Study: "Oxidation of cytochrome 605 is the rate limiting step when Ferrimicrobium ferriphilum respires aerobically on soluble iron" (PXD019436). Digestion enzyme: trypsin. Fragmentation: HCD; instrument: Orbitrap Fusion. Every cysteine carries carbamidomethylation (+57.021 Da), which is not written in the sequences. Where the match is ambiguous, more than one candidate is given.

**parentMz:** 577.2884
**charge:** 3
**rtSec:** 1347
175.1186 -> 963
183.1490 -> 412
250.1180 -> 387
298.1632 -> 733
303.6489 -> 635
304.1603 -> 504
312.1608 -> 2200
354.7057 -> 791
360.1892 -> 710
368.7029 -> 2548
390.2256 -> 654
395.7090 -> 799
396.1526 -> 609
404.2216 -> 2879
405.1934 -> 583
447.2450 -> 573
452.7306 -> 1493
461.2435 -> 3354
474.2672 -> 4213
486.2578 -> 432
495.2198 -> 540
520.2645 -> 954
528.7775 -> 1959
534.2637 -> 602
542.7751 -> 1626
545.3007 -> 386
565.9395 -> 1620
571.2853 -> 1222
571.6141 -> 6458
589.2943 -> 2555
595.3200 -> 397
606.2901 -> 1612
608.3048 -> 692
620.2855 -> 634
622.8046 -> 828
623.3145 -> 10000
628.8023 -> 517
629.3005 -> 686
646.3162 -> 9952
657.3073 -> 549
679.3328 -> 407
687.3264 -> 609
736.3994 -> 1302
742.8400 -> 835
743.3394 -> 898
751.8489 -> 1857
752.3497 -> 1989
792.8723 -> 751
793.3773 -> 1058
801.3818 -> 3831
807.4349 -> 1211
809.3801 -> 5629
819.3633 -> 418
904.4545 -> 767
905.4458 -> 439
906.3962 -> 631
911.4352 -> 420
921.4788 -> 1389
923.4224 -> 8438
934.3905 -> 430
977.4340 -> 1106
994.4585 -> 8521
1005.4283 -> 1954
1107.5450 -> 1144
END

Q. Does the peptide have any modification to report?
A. None to report.

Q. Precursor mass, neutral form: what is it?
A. (m/z − 1.00728) × 3 = 1728.843 Da.

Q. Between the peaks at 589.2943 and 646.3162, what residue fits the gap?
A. Between the peaks lies a gap of 57.0219, matching glycine (G), for which the residue mass is 57.0215.

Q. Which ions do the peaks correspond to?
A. [(175.12, "y1"), (303.65, "b5-NH3++"), (304.16, "y2"), (312.16, "b5++"), (360.19, "b6-NH3++"), (368.70, "b6++"), (395.71, "b7-NH3++"), (396.15, "internal EEH"), (404.22, "b7++"), (405.19, "y7++"), (452.73, "b8-NH3++"), (461.24, "b8++"), (474.27, "y4"), (486.26, "b4"), (495.22, "internal VEEH"), (534.26, "b9-NH3++"), (542.78, "b9++"), (571.29, "b10++"), (571.61, "precursor-NH3+++"), (589.29, "y5"), (595.32, "a5"), (606.29, "b5-NH3"), (620.29, "b11-NH3++"), (622.80, "y11++"), (623.31, "b5"), (628.80, "b11++"), (629.30, "b11++ isotope"), (646.32, "y6"), (657.31, "b12++"), (687.33, "y12++"), (736.40, "b6"), (742.84, "y13-H2O++"), (743.34, "y13-NH3++"), (751.85, "y13++"), (752.35, "y13++ isotope"), (792.87, "y14-NH3++"), (793.38, "y14-NH3++ isotope"), (801.38, "y14++"), (807.43, "b7"), (809.38, "y7"), (904.45, "b8-NH3"), (906.40, "y8-NH3"), (921.48, "b8"), (923.42, "y8"), (977.43, "y9-NH3"), (994.46, "y9"), (1107.55, "y10")]

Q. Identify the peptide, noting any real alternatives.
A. KVEEHIANYGDGIER
Assignment confidence: 99%

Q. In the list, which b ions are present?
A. b4, b5, b6, b7, b8, b9, b10, b11 and b12.

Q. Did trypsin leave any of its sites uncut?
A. 1 missed: after K1.

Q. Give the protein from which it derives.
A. Glutamine synthetase (glnII, A0A0D8FUH5), residues 252 to 266.